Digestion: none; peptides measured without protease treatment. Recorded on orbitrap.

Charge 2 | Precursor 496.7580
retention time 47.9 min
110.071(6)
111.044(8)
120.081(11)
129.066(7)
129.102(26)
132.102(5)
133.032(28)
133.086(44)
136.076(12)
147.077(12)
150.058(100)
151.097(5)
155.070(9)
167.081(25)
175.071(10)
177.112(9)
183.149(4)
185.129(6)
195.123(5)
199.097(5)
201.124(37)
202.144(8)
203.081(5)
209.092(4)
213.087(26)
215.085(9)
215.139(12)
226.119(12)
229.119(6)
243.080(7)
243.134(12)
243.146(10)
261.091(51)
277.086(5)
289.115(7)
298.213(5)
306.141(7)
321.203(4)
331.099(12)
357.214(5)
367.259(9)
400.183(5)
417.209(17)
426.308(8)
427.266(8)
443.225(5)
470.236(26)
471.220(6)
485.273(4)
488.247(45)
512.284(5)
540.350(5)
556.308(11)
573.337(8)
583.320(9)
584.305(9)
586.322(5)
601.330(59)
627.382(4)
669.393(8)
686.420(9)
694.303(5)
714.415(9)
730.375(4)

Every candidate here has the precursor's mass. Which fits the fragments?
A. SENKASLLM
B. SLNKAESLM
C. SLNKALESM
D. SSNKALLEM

Answer: D (SSNKALLEM). Totals of matched b and y ions: 2 for A, 3 for B, 3 for C and 7 for D.

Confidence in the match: 99%
Matched peaks: 150.058 -> y1, 601.330 -> b6, 261.091 -> y2-H2O, 488.247 -> b5, 470.236 -> b5-H2O, 417.209 -> b4, 243.134 -> int LE, 215.139 -> int LE-CO, 147.077 -> a2, 243.146 -> int NK, 175.071 -> b2, 583.320 -> b6-H2O, 584.305 -> b6-NH3, 686.420 -> a7, 714.415 -> b7, 426.308 -> int KALL, 427.266 -> int NKAL, 573.337 -> a6, 289.115 -> b3, 471.220 -> b5-NH3, 185.129 -> int AL, 400.183 -> b4-NH3, 298.213 -> int ALL